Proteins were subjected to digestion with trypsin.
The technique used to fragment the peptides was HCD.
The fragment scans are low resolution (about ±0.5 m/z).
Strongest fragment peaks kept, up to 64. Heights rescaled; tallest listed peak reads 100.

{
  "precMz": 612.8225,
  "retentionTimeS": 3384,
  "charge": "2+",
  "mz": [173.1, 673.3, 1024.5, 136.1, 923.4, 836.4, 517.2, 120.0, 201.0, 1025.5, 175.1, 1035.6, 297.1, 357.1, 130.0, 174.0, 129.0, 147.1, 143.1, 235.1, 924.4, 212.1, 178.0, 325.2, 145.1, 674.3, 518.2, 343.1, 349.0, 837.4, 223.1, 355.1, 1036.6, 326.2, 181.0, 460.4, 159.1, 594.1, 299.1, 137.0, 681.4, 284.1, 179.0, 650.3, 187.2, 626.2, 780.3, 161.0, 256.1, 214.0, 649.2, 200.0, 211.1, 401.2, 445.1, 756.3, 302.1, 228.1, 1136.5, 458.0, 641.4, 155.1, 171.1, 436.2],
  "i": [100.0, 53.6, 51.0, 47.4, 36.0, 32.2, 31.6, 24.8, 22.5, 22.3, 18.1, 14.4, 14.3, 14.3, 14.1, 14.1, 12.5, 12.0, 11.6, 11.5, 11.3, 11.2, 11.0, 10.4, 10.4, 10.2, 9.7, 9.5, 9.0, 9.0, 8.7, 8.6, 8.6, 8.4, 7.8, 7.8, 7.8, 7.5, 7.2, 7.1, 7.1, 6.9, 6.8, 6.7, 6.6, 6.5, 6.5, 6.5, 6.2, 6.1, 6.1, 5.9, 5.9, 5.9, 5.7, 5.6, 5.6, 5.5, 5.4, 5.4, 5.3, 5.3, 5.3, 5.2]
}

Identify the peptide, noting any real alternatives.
{"SLTSYGVGWVR": 0.99}

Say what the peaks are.
136.1 Imm-Y | 159.1 Imm-W | 173.1 a2 | 175.1 y1 | 201.0 b2 | 256.1 y2-18 | 284.1 b3-18 | 302.1 b3 | 460.4 y3 | 517.2 y4 | 518.2 y4+i | 673.3 y6 | 674.3 y6+i | 836.4 y7 | 837.4 y7+i | 923.4 y8 | 924.4 y8+i | 1024.5 y9 | 1025.5 y9+i

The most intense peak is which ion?
The m/z 173.1 peak is a2, meaning the first 2 residues (SL), charge 1+, minus CO.

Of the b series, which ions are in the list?
b2 and b3.